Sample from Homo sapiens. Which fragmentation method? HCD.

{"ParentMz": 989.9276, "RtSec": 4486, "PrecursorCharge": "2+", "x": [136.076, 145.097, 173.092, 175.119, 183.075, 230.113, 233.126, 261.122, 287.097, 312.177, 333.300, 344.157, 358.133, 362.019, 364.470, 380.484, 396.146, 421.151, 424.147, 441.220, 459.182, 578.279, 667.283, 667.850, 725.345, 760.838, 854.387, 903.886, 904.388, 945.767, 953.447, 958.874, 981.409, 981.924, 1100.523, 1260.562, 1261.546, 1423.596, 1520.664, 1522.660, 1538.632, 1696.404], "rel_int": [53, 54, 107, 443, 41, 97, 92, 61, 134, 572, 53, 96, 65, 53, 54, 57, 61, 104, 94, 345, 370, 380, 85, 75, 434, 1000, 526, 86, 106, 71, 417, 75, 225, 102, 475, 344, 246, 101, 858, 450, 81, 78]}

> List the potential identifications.
- TAGNDPYC[Carbamidomethyl]FVEFHEHR | confident, 99%

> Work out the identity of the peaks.
imm Y (136.076), a2 (145.097), b2 (173.092), y1 (175.119), b3 (230.113), int(PY-28) (233.126), int(PY) (261.122), int(GND) (287.097), y2 (312.177), b4 (344.157), int(AGND) (358.133), int(PYC[Carbamidomethyl]) (421.151), y3 (441.220), b5 (459.182), y4 (578.279), y5 (725.345), y11(2+) (760.838), y6 (854.387), y14(2+) (903.886), y14(2+) 13C (904.388), y7 (953.447), precursor-17(2+) (981.409), y8 (1100.523), y9 (1260.562), y11 (1520.664), b13 (1538.632)

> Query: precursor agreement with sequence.
That is an error of -1.1 ppm, since the calculated m/z is 989.9287.

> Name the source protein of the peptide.
Cytotoxic granule associated RNA binding protein TIA1 (TIA1, P31483), residues 42 to 57.

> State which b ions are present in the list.
b2, b3, b4, b5 and b13.